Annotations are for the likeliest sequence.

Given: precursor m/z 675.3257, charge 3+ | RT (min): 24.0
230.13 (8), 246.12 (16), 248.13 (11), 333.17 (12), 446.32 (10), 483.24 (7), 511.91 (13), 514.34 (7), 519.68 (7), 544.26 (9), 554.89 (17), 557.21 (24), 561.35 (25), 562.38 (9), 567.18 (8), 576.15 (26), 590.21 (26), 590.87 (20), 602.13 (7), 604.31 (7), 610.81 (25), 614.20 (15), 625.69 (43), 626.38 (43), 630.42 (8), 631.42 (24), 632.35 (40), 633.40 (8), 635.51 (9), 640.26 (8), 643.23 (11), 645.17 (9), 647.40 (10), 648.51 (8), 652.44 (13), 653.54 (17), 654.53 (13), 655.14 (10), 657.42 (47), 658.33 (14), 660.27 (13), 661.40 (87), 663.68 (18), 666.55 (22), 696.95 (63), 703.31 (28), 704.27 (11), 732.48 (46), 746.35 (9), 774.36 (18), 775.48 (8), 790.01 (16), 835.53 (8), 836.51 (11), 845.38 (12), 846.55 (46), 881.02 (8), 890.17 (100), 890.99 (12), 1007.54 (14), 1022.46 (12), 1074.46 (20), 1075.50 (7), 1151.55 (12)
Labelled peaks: 246.12: y2 | 333.17: y3 | 446.32: y4 | 519.68: b9^2 | 544.26: y5-NH3 | 554.89: b10^2 | 561.35: y5 | 562.38: y5 13C | 590.21: b11^2 | 625.69: b12^2 | 632.35: y6 | 633.40: y6 13C | 652.44: b13-H2O^2 | 661.40: b13^2 | 696.95: b14^2 | 703.31: y7 | 704.27: y7 13C | 732.48: b15^2 | 774.36: y8 | 775.48: y8 13C | 790.01: b16^2 | 845.38: y9 | 846.55: b17^2 | 881.02: b18-H2O^2 | 890.17: b18^2
Ranked matches:
* (ac)-M(ox)HQPPESTAAAAAAADISAR (firm, 99%)
Elemental formula: C83H134N26O31S
Calculated mass: 2022.9429 Da
Source protein: TSC22 domain family protein 1 (TSC22D1, Q15714)
Taxon: Homo sapiens
Neutral mass: 2022.955 Da

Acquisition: Biological source: Homo sapiens. Digestion: trypsin. For these measurements the instrument was Orbitrap Fusion Lumos and fragmentation was done by CID. Fragments were measured at unit resolution, so match them within 0.5 m/z.